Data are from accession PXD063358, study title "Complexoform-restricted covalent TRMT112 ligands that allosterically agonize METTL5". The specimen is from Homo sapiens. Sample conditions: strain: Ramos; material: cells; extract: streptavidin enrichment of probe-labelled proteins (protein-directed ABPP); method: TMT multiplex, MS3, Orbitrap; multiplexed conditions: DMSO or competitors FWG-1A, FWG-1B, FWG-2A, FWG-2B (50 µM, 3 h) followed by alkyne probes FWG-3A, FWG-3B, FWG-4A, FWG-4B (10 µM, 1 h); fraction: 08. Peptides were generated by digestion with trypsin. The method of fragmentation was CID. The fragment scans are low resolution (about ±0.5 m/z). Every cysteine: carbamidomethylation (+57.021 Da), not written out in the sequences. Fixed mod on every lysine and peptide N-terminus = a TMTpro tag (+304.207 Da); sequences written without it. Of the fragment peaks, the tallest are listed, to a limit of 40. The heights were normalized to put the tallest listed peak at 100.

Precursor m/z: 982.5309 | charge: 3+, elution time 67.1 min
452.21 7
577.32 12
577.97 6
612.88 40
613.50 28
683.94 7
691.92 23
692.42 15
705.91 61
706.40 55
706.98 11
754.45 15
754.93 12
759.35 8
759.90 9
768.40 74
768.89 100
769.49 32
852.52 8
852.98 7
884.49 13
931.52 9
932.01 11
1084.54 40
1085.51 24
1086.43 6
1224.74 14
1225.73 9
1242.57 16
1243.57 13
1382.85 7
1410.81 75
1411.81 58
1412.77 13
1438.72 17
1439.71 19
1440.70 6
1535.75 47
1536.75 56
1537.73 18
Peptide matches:
  KISSEAWPPVGTPPSSESEPVR: 90%
Chemical formula: C119[13C]14H211N29[15N]4O41 | Error: -2.8 ppm | Matched intensity: 57% | Protein: Hematopoietic lineage cell-specific protein (HCLS1, P14317) | Protein positions: 297-318 | Neutral mass: 2944.571 Da | Order taken from the database: K1-E5, P9-V10, G11-T12, P13-R22
Identified fragments:
ion	m/z
y10	1084.54
y12	1242.57
y14	1438.72
y15	1535.75
y15^2+	768.40
b5^2+	577.32
b6	1224.74
b6^2+	612.88
b7	1410.81
b7^2+	705.91
b8^2+	754.45
b12^2+	932.01
y15-H2O^2+	759.35
a7	1382.85
b10^2+ or y16-H2O^2+	852.52
y10 iso1	1085.51
b6 iso1	1225.73
y12 iso1	1243.57
b7 iso1	1411.81
y14 iso1	1439.71